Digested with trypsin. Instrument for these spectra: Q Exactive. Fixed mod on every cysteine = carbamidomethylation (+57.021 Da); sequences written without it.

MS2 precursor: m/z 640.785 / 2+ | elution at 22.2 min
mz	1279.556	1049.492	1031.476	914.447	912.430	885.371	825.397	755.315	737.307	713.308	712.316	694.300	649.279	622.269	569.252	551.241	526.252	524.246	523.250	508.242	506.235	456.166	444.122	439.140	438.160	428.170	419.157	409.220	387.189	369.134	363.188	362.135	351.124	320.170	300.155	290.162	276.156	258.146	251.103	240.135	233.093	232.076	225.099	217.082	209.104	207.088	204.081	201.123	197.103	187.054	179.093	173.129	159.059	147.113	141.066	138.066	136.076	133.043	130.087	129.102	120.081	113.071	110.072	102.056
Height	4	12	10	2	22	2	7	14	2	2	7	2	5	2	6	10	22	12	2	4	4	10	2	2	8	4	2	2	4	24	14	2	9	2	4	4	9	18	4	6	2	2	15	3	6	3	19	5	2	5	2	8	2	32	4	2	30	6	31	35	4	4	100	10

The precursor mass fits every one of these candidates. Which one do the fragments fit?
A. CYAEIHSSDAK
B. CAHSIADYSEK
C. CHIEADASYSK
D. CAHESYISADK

CAHSIADYSEK, labeled B. Matches (b and y ions) = 1 for A, 13 for B, 1 for C and 5 for D.

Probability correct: 0.99
Labelled peaks: immonium E at 102.06, immonium H at 110.07, y1-H2O at 129.10, y1-NH3 at 130.09, a1 at 133.04, immonium Y at 136.08, y1 at 147.11, internal-SI-CO at 173.13, internal-HS-CO at 197.10, internal-SI at 201.12, a2 at 204.08, internal-HS-H2O at 207.09, internal-AH at 209.10, internal-SE at 217.08, internal-HS at 225.10, b2 at 232.08, internal-YS-H2O at 233.09, internal-YS at 251.10, y2-H2O at 258.15, y2 at 276.16, internal-IAD at 300.16, b3-H2O at 351.12, y3 at 363.19, b3 at 369.13, internal-SIAD at 387.19, internal-AHSI at 409.22, a4 at 428.17, b4-H2O at 438.16, b4 at 456.17, y4-H2O at 508.24, y4 at 526.25, b5-H2O at 551.24, b5 at 569.25, y6-H2O at 694.30, y6 at 712.32, b7-H2O at 737.31, b7 at 755.32, y7 at 825.40, y8 at 912.43, y9-H2O at 1031.48, y9 at 1049.49